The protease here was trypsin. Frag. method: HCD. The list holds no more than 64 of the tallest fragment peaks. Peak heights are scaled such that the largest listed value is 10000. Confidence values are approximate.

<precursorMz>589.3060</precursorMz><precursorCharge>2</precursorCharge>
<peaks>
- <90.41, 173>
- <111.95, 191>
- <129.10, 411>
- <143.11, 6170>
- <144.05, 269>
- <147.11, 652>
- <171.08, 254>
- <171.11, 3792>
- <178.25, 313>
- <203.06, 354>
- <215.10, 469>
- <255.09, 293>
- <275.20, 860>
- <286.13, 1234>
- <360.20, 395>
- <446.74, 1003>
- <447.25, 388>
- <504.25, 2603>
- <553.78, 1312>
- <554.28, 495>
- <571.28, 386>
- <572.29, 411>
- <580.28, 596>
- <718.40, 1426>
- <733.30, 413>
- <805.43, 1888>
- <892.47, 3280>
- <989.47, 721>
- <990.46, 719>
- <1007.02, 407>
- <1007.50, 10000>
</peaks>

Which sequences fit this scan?
- AVDSSESNLKK	0.99

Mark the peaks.
1007.50 = y9 | 143.11 = a2 | 171.11 = b2 | 892.47 = y8 | 504.25 = y9^2 | 805.43 = y7 | 718.40 = y6 | 553.78 = y10^2 | 286.13 = b3 | 446.74 = y8^2 | 275.20 = y2 | 989.47 = y9-18 | 990.46 = y9-17 | 147.11 = y1 | 215.10 = VD internal | 129.10 = y1-18 | 203.06 = DS internal

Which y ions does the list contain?
y1, y2, y6, y7, y8, y9 and y10.

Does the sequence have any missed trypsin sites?
No cut occurred after K10, so the count is 1.

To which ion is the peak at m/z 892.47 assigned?
The peak at m/z 892.47 comes from y8, that is, the last 8 residues (SSESNLKK), charge 1+.